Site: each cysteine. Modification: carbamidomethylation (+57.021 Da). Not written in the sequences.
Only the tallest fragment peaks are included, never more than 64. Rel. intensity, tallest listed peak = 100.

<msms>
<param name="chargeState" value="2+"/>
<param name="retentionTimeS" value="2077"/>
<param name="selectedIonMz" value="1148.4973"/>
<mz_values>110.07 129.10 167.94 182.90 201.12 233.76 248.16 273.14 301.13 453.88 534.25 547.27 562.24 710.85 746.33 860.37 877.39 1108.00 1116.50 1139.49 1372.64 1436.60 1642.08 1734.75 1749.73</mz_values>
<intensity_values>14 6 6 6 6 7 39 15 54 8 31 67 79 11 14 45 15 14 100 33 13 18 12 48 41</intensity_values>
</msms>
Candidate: HYGGFPSNPSLM[Oxidation]DSENPSDTK
Posterior probability: 90%
Alternatives: -
Mods: oxidation on M12; Mass error: +2.2 ppm; Explained intensity: 88%; Bonds covered: 7 of 20
Fragment assignments: 110.07 (imm H) | 129.10 (y1-H2O+) | 248.16 (y2+) | 273.14 (a2+) | 301.13 (b2+) | 534.25 (a5+) | 547.27 (y5+) | 562.24 (b5+) | 746.33 (b7+) | 860.37 (b8+) | 877.39 (y8+) | 1116.50 (prec-CH4SO++) | 1139.49 (prec-H2O++) | 1436.60 (y13+) | 1734.75 (y16+) | 1749.73 (b16+)

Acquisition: Sample organism: Homo sapiens. The data were collected using HCD fragmentation.